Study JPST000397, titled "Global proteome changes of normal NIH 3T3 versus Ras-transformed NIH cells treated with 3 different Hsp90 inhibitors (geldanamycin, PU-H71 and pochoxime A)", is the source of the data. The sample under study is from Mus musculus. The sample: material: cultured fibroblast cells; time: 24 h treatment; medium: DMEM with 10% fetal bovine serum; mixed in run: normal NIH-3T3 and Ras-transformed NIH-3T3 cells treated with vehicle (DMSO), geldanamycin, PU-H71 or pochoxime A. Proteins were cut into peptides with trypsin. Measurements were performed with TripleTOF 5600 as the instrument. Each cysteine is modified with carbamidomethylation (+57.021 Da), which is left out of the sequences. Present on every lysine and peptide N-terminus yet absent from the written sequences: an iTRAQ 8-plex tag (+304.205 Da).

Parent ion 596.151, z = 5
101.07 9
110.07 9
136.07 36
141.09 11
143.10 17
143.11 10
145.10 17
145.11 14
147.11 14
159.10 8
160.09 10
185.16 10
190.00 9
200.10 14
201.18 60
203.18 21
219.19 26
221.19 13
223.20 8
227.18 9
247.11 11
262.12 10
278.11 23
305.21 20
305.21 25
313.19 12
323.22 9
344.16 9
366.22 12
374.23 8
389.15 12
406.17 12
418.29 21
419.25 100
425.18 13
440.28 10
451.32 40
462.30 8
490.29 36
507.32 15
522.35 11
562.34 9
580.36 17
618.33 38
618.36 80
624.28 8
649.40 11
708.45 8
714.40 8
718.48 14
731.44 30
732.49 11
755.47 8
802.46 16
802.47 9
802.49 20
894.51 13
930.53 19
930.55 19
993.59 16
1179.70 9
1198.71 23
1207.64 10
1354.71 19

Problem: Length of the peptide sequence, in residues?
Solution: Its length is 18 residues.

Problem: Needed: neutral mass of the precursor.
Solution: Applying (m/z − 1.00728) × 5 yields 2975.719 Da.

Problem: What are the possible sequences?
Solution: NAQLAQYNFILVVGEKEK [firm, 99%]

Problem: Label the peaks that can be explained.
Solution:
419.25,b1
618.36,b3
451.32,y1
136.07,immonium Y
490.29,b2
731.44,b4
305.21,cleaved tag
1198.71,y5
1354.71,b9
930.53,b6
580.36,y2
425.18,internal YNF
313.19,internal AQL
406.17,internal QYN
649.40,y6(2+)
1207.64,b8
802.47,b5
562.34,y2-H2O
755.47,y8(2+)
462.30,a2
714.40,b4-NH3

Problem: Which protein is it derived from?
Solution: Threonine--tRNA ligase 2, cytoplasmic (Tars3, Q8BLY2), residues 731 to 748 (shared; other genes: 1).

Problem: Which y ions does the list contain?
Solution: y1, y2, y5, y6 and y8.

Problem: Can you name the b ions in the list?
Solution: b1, b2, b3, b4, b5, b6, b8 and b9.